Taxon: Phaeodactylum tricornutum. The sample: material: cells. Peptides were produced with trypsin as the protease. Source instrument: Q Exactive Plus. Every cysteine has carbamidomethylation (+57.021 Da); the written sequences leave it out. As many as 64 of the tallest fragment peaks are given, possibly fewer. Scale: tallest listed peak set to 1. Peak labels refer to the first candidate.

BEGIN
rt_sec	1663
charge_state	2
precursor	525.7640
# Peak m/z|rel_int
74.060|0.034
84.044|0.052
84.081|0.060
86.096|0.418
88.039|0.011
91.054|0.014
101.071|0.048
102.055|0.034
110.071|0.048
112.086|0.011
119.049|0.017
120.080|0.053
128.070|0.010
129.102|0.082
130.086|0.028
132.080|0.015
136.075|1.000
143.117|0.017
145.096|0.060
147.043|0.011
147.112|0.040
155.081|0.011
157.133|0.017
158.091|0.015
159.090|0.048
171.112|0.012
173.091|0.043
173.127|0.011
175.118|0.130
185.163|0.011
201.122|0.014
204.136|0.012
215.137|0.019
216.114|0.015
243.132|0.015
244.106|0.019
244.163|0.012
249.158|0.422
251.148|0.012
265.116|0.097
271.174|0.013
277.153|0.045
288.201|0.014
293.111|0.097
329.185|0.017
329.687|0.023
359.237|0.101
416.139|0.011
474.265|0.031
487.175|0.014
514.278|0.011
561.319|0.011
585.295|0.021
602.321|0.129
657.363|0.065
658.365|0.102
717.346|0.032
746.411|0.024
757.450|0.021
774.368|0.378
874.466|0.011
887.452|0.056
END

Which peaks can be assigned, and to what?
y1 +R (175.118), y2 +I (288.201), y3 +A (359.237), y4 +D (474.265), y5 +Q (602.321), y6 +D (717.346), y7 +G (774.368), y8 +L (887.452), b2 +YL (277.153), y1-NH3 (158.091), y2-NH3 (271.174), y5-NH3 (585.295), a2 (249.158), internal LG-CO (143.117), internal LG (171.112), internal GDQD (416.139), imm Q-NH3 (84.044), imm L/I (86.096), imm D (88.039), imm Q (101.071), imm R-NH3 (112.086), imm Y (136.075)

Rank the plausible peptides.
#1 YLGDQDAIR, confident

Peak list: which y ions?
y1, y2, y3, y4, y5, y6, y7 and y8.

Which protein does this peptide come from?
Phosphoglycerate mutase (PGAM_6, B7FU06), residues 263 to 271.

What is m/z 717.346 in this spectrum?
The peak at m/z 717.346 is the ion y6, which here means the last 6 residues (DQDAIR), charge 1+.

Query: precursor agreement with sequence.
We calculate m/z 525.7644, so the error is -0.7 ppm.